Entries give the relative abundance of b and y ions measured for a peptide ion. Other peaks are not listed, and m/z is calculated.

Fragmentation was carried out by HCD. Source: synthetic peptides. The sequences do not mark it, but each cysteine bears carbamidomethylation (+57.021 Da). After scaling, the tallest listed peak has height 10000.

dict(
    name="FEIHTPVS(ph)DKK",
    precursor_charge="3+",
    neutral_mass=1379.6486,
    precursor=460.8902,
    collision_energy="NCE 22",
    mass=[147.113,275.208,277.118,314.658,377.181,427.705,496.234,527.261,552.776,553.731,617.297,628.309,753.354,854.402],
    h=[4099,8501,9702,6401,3101,1700,2900,2100,10000,1600,6099,2800,3101,1100],
    assignment=["y1","y2","b2","b5^2","y6^2","y7^2","y8^2","b4","y9^2","b9^2","y10^2","b5","y6","y7"]
)

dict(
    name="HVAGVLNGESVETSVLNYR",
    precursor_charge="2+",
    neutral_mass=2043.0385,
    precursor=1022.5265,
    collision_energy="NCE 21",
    mass=[175.119,237.135,308.172,452.225,464.262,565.309,577.346,691.389,751.410,852.457,877.453,904.463,953.997,981.500,1063.553,1167.600,1293.643,1353.664,1467.707,1580.792,1736.881,1807.918],
    h=[938,10000,1719,2188,5781,1562,3750,2812,1094,1719,1875,1406,1094,2344,2500,2188,1094,3281,3906,3125,1250,7344],
    assignment=["y1","b2","b3","y3","b5","y4","b6","b7","y6","y7","b9","y17^2","y18^2","y8","b11","y10","b13","y12","y13","y14","y16","y17"]
)

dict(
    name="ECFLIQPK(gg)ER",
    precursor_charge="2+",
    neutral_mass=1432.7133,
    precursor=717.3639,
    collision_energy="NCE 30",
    mass=[175.119,290.081,304.162,437.149,442.751,546.299,550.233,643.352,652.843,663.317,771.411,791.376,884.495,997.579,1144.647],
    h=[500,2800,200,3401,100,200,1899,10000,100,600,8901,200,7700,3701,3201],
    assignment=["y1","b2","y2","b3","y6^2","y3","b4","y4","y9^2","b5","y5","b6","y6","y7","y8"]
)

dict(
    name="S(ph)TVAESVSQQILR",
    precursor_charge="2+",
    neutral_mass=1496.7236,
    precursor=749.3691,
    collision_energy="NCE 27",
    mass=[175.119,269.053,288.203,368.122,401.287,439.159,529.346,565.812,568.201,615.346,657.404,744.436,843.505,930.537,1059.579,1097.451,1130.616,1229.685],
    h=[1600,500,1700,4600,1000,1400,1300,400,600,500,1500,8501,3401,9600,6499,100,10000,400],
    assignment=["y1","b2","y2","b3","y3","b4","y4","y10^2","b5","y11^2","y5","y6","y7","y8","y9","b10","y10","y11"]
)

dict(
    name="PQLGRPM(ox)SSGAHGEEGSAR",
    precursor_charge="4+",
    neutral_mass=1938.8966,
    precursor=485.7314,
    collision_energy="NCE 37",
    mass=[175.119,226.119,246.156,333.188,339.203,390.210,412.536,421.691,457.210,485.742,514.253,519.252,529.237,534.574,536.579,549.772,572.269,572.753,614.955,648.295,694.797,705.316,801.358,842.375,970.434,1057.466],
    h=[1801,2500,200,200,100,2600,100,3601,100,500,500,2900,600,600,200,500,1500,500,800,2000,200,10000,200,900,100,100],
    assignment=["y1","b2","y2","y3","b3","y4","b12^3","y8^2","y9^2","b9^2","b10^2","y5","y11^2","y16^3","b16^3","b11^2","y17^3","y12^2","y18^3","y6","y14^2","y7","y16^2","y8","y10","y11"]
)

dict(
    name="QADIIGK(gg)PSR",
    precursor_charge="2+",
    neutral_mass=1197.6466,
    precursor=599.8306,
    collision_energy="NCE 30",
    mass=[175.119,200.103,315.130,359.204,386.227,428.214,601.342,658.363,771.447,840.457,884.531,999.558,1070.595],
    h=[700,900,1500,3201,700,1000,1100,10000,6499,400,1200,3401,600],
    assignment=["y1","b2","b3","y3","y6^2","b4","y4","y5","y6","b7","y7","y8","y9"]
)

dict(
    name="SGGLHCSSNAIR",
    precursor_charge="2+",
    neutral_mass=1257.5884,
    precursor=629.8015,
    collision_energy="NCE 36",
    mass=[145.061,175.119,202.082,288.203,452.225,472.722,473.283,529.264,557.775,560.315,586.285,612.256,647.347,807.378,900.363,944.437,971.400],
    h=[200,2400,1899,300,1100,4199,400,200,400,1100,300,300,3701,10000,300,4299,400],
    assignment=["b2","y1","b3","y2","b5","y8^2","y4","y9^2","y10^2","y5","y11^2","b6","y6","y7","b9","y8","b10"]
)

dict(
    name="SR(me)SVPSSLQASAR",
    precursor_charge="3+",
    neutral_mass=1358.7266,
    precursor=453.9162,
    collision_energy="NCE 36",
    mass=[167.098,175.119,246.156,271.158,314.674,333.188,345.188,404.225,444.257,514.280,532.284,541.309,593.315,628.341,645.368,715.373,732.400,819.432,828.457],
    h=[200,2800,1100,600,100,3201,1300,10000,6099,1600,10000,200,200,1899,1801,6699,1300,700,900],
    assignment=["y3^2","y1","y2","b5^2","b6^2","y3","b3","y4","b4","b10^2","y5","b5","b12^2","b6","y6","b7","y7","y8","b8"]
)

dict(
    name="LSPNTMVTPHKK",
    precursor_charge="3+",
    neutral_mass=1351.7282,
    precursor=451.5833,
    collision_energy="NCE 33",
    mass=[147.113,201.123,206.637,255.163,275.208,305.687,355.221,412.267,420.742,471.265,509.319,528.287,576.813,610.367,620.329,644.307,709.436,840.476,941.524,1055.567],
    h=[1600,6699,100,1700,2800,500,200,2900,400,1000,10000,2000,5698,3799,1200,500,4199,3401,3799,2200],
    assignment=["y1","b2","y3^2","y4^2","y2","y5^2","y6^2","y3","y7^2","y8^2","y4","y9^2","y10^2","y5","y11^2","b6","y6","y7","y8","y9"]
)

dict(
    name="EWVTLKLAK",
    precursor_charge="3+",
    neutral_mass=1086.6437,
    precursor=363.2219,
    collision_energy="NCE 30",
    mass=[147.113,218.150,230.168,286.710,316.129,331.234,337.234,386.768,459.329,572.413,673.461,772.529],
    h=[5400,3799,600,1899,200,6499,9399,3101,10000,6899,6802,500],
    assignment=["y1","y2","y4^2","y5^2","b2","y3","y6^2","y7^2","y4","y5","y6","y7"]
)